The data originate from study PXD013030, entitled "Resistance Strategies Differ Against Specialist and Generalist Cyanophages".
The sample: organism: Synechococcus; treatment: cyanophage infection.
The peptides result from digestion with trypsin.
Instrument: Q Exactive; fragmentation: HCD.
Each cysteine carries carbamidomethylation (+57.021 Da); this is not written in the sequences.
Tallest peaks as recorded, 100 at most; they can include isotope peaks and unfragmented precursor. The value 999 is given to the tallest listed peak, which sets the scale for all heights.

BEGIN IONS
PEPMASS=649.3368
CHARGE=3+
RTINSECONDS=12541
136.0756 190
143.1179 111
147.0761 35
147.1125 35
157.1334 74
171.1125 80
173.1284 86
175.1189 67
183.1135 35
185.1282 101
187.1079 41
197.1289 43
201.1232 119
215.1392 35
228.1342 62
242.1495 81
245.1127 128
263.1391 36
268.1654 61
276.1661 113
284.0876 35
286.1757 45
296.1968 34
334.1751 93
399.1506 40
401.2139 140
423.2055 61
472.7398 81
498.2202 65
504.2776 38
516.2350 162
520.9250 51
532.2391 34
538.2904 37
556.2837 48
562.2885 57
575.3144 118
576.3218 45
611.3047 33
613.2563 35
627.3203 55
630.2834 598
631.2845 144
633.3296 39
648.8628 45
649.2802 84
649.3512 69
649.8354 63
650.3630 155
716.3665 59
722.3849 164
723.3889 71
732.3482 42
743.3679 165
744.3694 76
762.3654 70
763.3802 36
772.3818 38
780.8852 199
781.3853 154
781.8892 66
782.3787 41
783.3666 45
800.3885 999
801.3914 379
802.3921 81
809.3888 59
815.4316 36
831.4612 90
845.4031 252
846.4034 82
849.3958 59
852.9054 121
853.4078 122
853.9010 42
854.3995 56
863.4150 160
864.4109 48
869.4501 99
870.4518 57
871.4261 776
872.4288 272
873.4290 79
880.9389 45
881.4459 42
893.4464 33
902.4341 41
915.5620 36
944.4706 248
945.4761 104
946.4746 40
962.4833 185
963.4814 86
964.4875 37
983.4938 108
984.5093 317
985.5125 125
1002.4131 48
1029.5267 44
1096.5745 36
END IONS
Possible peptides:
1. LGYIDAETVIAGLNDRPE (prob. 0.99)
PTMs: none
Elemental formula: C85H136N22O30
Theoretical neutral mass: 1944.9793 Da
Bond coverage: 13 of 17
Measured neutral mass: 1944.989 Da
Termini: one end was not made by the enzyme
Explained peaks: y7 at 800.3885; y8 at 871.4261; y5 at 630.2834; y7 isotope at 801.3914; y9 at 984.5093; y8 isotope at 872.4288; b8-H2O at 845.4031; b9-H2O at 944.4706; imm Y at 136.0756; b9 at 962.4833; y6 at 743.3679; b8 at 863.4150; y5 isotope at 631.2845; y3 at 401.2139; y2 at 245.1127; y9 isotope at 985.5125; TV internal at 201.1232; a2 at 143.1179; b9-H2O isotope at 945.4761; IA internal at 185.1282; b3 at 334.1751; TV-CO internal at 173.1284; b9 isotope at 963.4814; b8-H2O isotope at 846.4034; y7 2nd isotope at 802.3921; IAG internal at 242.1495; b2 at 171.1125; y8 2nd isotope at 873.4290; y6 isotope at 744.3694; IA-CO internal at 157.1334; b7 at 762.3654; LN internal at 228.1342; b5 at 562.2885; y8-NH3 at 854.3995; b8 isotope at 864.4109; y7-NH3 at 783.3666; y7-H2O at 782.3787; b9-H2O 2nd isotope at 946.4746; b6 at 633.3296; b9 2nd isotope at 964.4875; TV-H2O internal at 183.1135; y5-NH3 at 613.2563